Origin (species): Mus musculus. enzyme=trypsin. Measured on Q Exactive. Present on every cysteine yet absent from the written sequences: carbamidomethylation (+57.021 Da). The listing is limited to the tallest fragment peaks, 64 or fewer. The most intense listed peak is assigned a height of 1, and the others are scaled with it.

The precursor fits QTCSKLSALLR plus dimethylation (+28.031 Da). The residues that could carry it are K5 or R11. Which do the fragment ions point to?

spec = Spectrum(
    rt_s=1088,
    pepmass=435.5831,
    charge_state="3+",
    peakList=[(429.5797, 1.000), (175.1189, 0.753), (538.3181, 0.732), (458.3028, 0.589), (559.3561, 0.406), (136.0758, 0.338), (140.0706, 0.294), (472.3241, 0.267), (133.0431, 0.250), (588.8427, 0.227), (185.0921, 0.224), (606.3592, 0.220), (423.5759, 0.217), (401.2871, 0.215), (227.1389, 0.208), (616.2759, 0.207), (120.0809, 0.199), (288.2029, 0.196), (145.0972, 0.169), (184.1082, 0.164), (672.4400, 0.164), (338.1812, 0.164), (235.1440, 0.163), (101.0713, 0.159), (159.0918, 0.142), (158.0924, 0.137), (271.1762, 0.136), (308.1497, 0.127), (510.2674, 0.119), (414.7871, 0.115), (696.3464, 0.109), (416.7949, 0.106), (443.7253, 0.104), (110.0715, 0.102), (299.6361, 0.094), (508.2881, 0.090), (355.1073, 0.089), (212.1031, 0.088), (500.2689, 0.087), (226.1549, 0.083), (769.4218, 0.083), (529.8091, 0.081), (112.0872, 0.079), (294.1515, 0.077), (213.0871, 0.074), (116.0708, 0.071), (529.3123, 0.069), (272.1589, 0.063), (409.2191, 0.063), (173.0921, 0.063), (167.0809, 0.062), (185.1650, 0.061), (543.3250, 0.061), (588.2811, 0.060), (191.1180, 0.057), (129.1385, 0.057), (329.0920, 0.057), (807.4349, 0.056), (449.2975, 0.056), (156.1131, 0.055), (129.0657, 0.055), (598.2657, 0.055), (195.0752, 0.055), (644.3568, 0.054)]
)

K5 bears the modification, and the peptide is QTCSK(+28.03)LSALLR. The ions y1 at 175.1189, y4 at 472.3241 and y5 at 559.3561 fit K5 and not R11.

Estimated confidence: highly likely
Fragment ions: 101.07 a1, 112.09 imm(R-NH3), 133.04 imm(C(cam)), 158.09 y1-NH3, 175.12 y1, 212.10 b2-H2O, 213.09 b2-NH3, 271.18 y2-NH3, 272.16 LSA internal, 288.20 y2, 308.15 b5-H2O²⁺, 401.29 y3, 414.79 y7²⁺, 429.58 precursor-H2O³⁺, 443.73 b8-H2O²⁺, 449.30 y8-H2O²⁺, 458.30 y8²⁺, 472.32 y4, 500.27 b9-H2O²⁺, 529.31 y9-H2O²⁺, 529.81 y9-NH3²⁺, 538.32 y9²⁺, 559.36 y5, 588.84 y10²⁺, 616.28 b5-NH3, 672.44 y6